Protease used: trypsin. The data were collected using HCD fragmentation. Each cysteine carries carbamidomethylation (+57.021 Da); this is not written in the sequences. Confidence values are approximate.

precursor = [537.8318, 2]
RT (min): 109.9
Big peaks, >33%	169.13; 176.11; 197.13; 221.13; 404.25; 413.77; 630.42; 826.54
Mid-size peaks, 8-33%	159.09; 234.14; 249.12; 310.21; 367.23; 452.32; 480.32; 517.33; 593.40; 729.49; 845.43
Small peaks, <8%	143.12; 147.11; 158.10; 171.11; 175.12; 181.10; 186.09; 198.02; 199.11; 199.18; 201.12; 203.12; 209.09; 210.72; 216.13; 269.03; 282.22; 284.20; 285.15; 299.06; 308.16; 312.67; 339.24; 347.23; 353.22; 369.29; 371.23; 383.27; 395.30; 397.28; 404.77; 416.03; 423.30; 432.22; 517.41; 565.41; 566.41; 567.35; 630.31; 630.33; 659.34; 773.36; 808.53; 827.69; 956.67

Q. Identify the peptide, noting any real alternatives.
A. FTPVLIGISK [99%]

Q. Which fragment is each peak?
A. internal IG-CO (143.12), y1 (147.11), internal PV-CO (169.13), internal IG (171.11), internal TP-H2O (181.10), internal PV (197.13), internal TP (199.11), internal IS (201.12), y2-H2O (216.13), a2 (221.13), y2 (234.14), b2 (249.12), internal LIG (284.20), internal PVL (310.21), y3 (347.23), internal IGIS (371.23), internal VLIG (383.27), y4 (404.25), y8 2+ (413.77), internal PVLI (423.30), internal PVLIG (480.32), y5 (517.33), internal PVLIGI (593.40), y6 (630.42), y7 (729.49), y8-H2O (808.53), y8 (826.54)

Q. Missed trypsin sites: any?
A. None.

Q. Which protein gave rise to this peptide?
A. D-alanine--D-alanine ligase (ddl, Q6MQ94, Bdellovibrio bacteriovorus), residues 37 to 46.

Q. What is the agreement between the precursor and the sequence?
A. Against the calculated m/z of 537.8315, the error is +0.5 ppm.